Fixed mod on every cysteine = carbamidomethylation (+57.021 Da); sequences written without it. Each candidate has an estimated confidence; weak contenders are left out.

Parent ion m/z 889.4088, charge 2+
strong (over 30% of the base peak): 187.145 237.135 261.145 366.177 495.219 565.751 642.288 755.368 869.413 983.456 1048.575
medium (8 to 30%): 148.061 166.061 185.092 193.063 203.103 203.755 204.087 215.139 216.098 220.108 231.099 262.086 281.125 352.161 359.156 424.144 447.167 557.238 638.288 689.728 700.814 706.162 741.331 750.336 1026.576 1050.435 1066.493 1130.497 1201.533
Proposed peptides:
- VHEEFINNM(+15.99)ANTTIE (confidence 0.99)
Mods: oxidation on M9
Calculated mass: 1776.7989 Da
Error: +2.4 ppm
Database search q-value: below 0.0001
Precursor neutral mass: 1776.803 Da
Peak identities: 148.061 y1, 261.145 y2, 237.135 b2, 366.177 b3, 495.219 b4, 642.288 b5, 755.368 b6, 869.413 b7, 983.456 b8, 1130.497 b9, 565.751 b9^2, 1201.533 b10, 1066.493 b9-64, 557.238 b9-17^2, 750.336 b13-18^2, 185.092 int. TT-18, 187.145 int. TI-28, 203.103 int. TT, 215.139 int. TI, 216.098 int. NT, 262.086 int. NM(+15.99), 447.167 int. NNM(+15.99)A

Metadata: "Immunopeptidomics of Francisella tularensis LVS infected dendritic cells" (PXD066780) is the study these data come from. Proteolytic digestion was not part of the sample preparation. Acquisition instrument: Q Exactive.